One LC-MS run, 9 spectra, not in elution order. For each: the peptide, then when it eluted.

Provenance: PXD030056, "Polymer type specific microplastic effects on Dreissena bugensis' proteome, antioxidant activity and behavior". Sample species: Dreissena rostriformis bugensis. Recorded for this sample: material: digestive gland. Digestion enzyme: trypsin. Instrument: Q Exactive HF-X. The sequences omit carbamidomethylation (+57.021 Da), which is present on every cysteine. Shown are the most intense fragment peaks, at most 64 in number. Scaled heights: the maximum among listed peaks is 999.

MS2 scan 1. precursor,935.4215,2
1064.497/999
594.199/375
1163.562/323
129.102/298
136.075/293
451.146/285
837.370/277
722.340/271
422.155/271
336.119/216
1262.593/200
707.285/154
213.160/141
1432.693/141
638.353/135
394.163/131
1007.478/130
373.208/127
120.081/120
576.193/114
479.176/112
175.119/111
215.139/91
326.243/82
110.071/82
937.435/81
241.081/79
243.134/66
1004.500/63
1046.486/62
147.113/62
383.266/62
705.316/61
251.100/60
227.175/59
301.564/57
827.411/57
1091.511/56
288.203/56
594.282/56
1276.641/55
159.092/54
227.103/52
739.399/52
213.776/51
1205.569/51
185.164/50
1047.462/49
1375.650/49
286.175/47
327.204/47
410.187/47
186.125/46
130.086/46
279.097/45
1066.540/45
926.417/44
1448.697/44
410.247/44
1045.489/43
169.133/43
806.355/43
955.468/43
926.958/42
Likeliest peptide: (ac)-TDYGDLVGAVDQGTSSSR - 99%
Assignments:
175.12,y1 +R
594.28,y6
722.34,y7 +Q
837.37,y8 +D
1007.48,y10 +AV
1064.50,y11 +G
1163.56,y12 +V
1276.64,y13 +L
1448.70,y15 +GD
422.16,b3 +(ac)-TDY
479.18,b4 +G
594.20,b5 +D
707.29,b6 +L
806.36,b7 +V
705.32,y7-NH3
1046.49,y11-H2O
1047.46,y11-NH3
241.08,b2-H2O
576.19,b5-H2O
394.16,a3
926.42,parent-H2O++
251.10,int(DY-CO)
279.10,int(DY)
327.20,int(VGAV)
336.12,int(DYG)
451.15,int(DYGD)
136.08,Y immonium
Likely co-fragmented peptide: VLIIGIGNSGGDVATELSR, charge 2, m/z 936.02; its peaks: b2 213.16, b3 326.24, y10 1004.50, y12 1205.57, y13 1262.59, y15 1432.69
Recorded at 121.2 min

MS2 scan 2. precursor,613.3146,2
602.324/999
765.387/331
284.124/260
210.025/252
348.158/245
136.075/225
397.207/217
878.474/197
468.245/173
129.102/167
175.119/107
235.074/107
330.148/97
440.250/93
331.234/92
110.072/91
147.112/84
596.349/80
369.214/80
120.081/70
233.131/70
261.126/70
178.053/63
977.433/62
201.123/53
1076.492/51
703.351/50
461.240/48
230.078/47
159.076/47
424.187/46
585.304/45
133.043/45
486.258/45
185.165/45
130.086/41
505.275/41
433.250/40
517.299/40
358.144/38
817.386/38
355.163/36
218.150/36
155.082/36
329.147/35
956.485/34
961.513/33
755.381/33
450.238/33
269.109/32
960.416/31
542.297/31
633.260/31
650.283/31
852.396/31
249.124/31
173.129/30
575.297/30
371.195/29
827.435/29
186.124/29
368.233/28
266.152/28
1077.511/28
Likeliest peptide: LSM(ox)LYPATTGR - 99%
Assignments:
175.12,y1 +R
505.28,y5
602.32,y6 +P
765.39,y7 +Y
878.47,y8 +L
201.12,b2 +LS
348.16,b3 +M(ox)
461.24,b4 +L
961.51,y9-CH4SO
330.15,b3-H2O
703.35,b6-H2O
173.13,a2
433.25,a4
159.08,int(TG)
233.13,int(M(ox)L-CO)
235.07,int(SM(ox))
261.13,int(M(ox)L)
424.19,int(M(ox)LY)
136.08,Y immonium
Recorded at 63.8 min

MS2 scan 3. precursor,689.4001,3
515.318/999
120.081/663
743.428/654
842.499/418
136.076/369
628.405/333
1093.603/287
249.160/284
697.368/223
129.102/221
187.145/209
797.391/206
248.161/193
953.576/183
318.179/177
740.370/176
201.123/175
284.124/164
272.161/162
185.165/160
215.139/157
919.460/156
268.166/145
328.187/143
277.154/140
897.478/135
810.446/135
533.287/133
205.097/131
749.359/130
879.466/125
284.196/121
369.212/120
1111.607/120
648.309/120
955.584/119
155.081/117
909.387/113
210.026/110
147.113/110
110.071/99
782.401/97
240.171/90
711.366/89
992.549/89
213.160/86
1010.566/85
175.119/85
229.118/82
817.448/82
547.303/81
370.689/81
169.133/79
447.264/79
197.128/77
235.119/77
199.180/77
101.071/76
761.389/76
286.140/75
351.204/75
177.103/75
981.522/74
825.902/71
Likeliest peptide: IYSPHVISLTLVDLPGITK - 99%
Assignments:
147.11,y1 +K
248.16,y2 +T
515.32,y5 +PGI
628.41,y6 +L
743.43,y7 +D
842.50,y8 +V
955.58,y9 +L
277.15,b2 +IY
697.37,b6
810.45,b7 +I
897.48,b8 +S
1010.57,b9 +L
1111.61,b10 +T
129.10,y1-H2O
201.12,y4-NH3++
879.47,b8-H2O
992.55,b9-H2O
1093.60,b10-H2O
547.30,b10-H2O++
249.16,a2
155.08,int(PG)
185.17,int(VI-CO)
187.15,int(LT-CO)
197.13,int(LT-H2O)
213.16,int(VI)
215.14,int(LT)
229.12,int(DL)
235.12,int(PH)
268.17,int(LPG)
272.16,int(GIT)
328.19,int(LVD)
369.21,int(PGIT)
110.07,H immonium
136.08,Y immonium
Likely co-fragmented peptide: FGIVEGLMTTVHAYTATQK, charge 3, m/z 689.69; its peaks: b2 205.10, b3 318.18, y6 711.37, y7 782.40, y8 919.46
Recorded at 136.4 min

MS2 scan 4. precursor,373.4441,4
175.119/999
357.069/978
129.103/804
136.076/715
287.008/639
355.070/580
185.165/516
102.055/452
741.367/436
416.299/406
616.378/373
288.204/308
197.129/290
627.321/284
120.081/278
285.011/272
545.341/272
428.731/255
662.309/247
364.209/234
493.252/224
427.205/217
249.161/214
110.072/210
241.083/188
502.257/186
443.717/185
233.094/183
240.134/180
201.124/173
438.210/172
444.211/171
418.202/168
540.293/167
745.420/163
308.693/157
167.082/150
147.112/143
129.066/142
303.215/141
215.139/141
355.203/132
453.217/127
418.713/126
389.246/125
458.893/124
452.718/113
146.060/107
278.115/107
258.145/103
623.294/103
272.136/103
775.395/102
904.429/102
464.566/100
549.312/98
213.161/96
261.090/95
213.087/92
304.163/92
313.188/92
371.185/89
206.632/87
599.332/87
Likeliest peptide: VKEMEEEAEKIR - 99%
Assignments:
175.12,y1 +R
288.20,y2 +I
416.30,y3 +K
545.34,y4 +E
616.38,y5 +A
308.69,y5++
745.42,y6 +E
502.26,y8++ +EE
464.57,y11+++ +KEM
364.21,y6-H2O++
428.73,y7-H2O++
493.25,y8-H2O++
623.29,y10-H2O++
102.06,E immonium
Recorded at 42.1 min

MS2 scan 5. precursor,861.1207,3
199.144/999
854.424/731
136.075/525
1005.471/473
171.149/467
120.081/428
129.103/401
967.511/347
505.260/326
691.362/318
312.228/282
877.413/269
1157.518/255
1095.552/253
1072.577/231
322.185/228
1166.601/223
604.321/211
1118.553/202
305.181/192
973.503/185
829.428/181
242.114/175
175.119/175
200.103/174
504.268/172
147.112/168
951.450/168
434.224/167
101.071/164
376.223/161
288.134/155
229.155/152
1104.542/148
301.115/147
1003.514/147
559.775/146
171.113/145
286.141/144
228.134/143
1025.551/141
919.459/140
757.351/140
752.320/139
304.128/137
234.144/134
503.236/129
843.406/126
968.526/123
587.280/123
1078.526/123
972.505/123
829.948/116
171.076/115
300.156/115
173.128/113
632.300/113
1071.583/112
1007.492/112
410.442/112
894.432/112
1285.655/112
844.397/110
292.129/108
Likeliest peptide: VVLPMKVEEYQVAQLYSVAEASK - 99%
Assignments:
147.11,y1 +K
234.14,y2 +S
305.18,y3 +A
434.22,y4 +E
505.26,y5 +A
604.32,y6 +V
691.36,y7 +S
854.42,y8 +Y
967.51,y9 +L
1095.55,y10 +Q
1166.60,y11 +A
199.14,b2 +VV
312.23,b3 +L
129.10,y1-H2O
1078.53,y10-NH3
171.15,a2
171.11,int(VA)
200.10,int(AQ)
228.13,int(QV)
292.13,int(YQ)
300.16,int(VAE)
101.07,Q immonium
136.08,Y immonium
Recorded at 131.8 min

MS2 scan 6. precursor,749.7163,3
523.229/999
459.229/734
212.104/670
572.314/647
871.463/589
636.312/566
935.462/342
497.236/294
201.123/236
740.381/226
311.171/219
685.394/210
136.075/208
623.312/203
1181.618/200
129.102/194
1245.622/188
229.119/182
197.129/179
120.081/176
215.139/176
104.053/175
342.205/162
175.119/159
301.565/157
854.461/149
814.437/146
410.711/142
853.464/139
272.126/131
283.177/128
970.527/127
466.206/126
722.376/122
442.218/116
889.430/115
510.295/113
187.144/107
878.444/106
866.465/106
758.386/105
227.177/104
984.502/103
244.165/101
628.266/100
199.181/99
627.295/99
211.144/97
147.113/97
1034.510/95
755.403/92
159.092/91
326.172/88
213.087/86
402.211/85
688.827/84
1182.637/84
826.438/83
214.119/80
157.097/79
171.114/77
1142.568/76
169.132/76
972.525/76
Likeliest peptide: LTESVDLLMPNVGEIIGGSM(ox)R - 99%
Assignments:
175.12,y1 +R
466.21,y4 +GSM(ox)
523.23,y5 +G
636.31,y6 +I
878.44,y8 +EI
935.46,y9 +G
1034.51,y10 +V
1245.62,y12 +PN
623.31,y12++
688.83,y13++ +M
215.14,b2 +LT
758.39,b7
871.46,b8 +L
402.21,y4-CH4SO
572.31,y6-CH4SO
685.39,y7-CH4SO
814.44,y8-CH4SO
459.23,y9-H2O++
970.53,y10-CH4SO
1181.62,y12-CH4SO
197.13,b2-H2O
326.17,b3-H2O
627.30,b6-H2O
740.38,b7-H2O
853.46,b8-H2O
984.50,b9-H2O
187.14,a2
129.10,int(VG-CO)
157.10,int(VG)
171.11,int(IG)
201.12,int(DL-CO)
212.10,int(PN)
214.12,int(NV)
229.12,int(DL)
311.17,int(PNV)
497.24,int(PNVGE)
104.05,M immonium
854.46,b8-H2O M+1
Recorded at 154.8 min

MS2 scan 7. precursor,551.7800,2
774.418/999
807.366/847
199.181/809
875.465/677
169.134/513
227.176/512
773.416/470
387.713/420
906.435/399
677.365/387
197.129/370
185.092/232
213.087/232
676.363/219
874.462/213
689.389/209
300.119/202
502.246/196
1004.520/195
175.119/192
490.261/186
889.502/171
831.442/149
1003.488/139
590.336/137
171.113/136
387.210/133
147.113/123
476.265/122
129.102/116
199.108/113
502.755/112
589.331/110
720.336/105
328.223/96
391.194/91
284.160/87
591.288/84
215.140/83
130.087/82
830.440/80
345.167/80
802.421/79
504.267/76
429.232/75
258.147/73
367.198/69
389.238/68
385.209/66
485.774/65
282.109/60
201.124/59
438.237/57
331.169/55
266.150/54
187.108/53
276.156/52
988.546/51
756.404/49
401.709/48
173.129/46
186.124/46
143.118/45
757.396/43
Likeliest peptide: VPVSEDMLGR - 99%
Assignments:
175.12,y1 +R
476.27,y4 +MLG
591.29,y5 +D
720.34,y6 +E
807.37,y7 +S
906.44,y8 +V
1003.49,y9 +P
502.25,y9++
197.13,b2 +VP
169.13,a2
266.15,int(PVS-H2O)
284.16,int(PVS)
Recorded at 71.0 min

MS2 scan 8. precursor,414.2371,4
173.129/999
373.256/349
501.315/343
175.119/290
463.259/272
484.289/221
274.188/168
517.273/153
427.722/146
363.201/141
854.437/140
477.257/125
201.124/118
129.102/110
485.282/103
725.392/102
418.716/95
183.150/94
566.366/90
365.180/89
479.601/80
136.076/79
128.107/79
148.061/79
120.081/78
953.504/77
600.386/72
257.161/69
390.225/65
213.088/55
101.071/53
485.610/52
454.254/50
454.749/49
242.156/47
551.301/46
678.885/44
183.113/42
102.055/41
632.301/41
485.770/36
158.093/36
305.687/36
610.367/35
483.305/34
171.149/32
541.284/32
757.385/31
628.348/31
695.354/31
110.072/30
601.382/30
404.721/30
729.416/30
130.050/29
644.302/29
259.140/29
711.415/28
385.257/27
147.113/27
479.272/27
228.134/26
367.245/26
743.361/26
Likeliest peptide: SIPIRKDDEVQVVR - 99%
Assignments:
175.12,y1 +R
274.19,y2 +V
373.26,y3 +V
501.32,y4 +Q
600.39,y5 +V
363.20,y9+++
678.89,y11++ +IR
201.12,b2 +SI
463.26,b8++
158.09,y1-NH3
257.16,y2-NH3
483.31,y4-H2O
484.29,y4-NH3
711.42,y6-H2O
183.11,b2-H2O
454.25,b8-H2O++
454.75,b8-NH3++
173.13,a2
228.13,int(VQ)
367.25,int(PIR)
610.37,int(PIRKD)
725.39,int(PIRKDD)
101.07,Q immonium
102.06,E immonium
Recorded at 52.0 min

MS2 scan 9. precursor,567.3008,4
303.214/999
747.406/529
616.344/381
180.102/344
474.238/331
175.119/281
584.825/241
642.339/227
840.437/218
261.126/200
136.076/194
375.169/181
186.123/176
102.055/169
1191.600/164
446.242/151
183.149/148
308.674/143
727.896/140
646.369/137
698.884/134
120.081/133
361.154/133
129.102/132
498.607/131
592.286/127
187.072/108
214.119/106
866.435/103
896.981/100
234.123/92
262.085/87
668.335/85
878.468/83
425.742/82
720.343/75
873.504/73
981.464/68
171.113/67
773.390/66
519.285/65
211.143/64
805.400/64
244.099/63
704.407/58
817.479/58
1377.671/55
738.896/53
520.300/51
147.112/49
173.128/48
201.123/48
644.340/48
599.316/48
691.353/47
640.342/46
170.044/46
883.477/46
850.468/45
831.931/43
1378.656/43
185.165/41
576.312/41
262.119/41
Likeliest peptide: IM(ox)NVIGEPIDERGPIPTDKR - 99%
Assignments:
175.12,y1 +R
303.21,y2 +K
519.29,y4 +TD
616.34,y5 +P
308.67,y5++
520.30,y9++
584.83,y10++ +E
642.34,y11++ +D
698.88,y12++ +I
747.41,y13++ +P
498.61,y13+++
840.44,y15++ +GE
896.98,y16++ +I
261.13,b2 +IM(ox)
375.17,b3 +N
474.24,b4 +V
644.34,b6 +IG
773.39,b7 +E
599.32,y5-NH3
576.31,y10-NH3++
738.90,y13-NH3++
831.93,y15-NH3++
446.24,a4
171.11,int(IG)
183.15,int(PI-CO)
186.12,int(NV-CO)
187.07,int(GE)
211.14,int(PI)
214.12,int(NV)
262.09,int(M(ox)N)
361.15,int(M(ox)NV)
668.34,int(PIDERG)
102.06,E immonium
Recorded at 74.1 min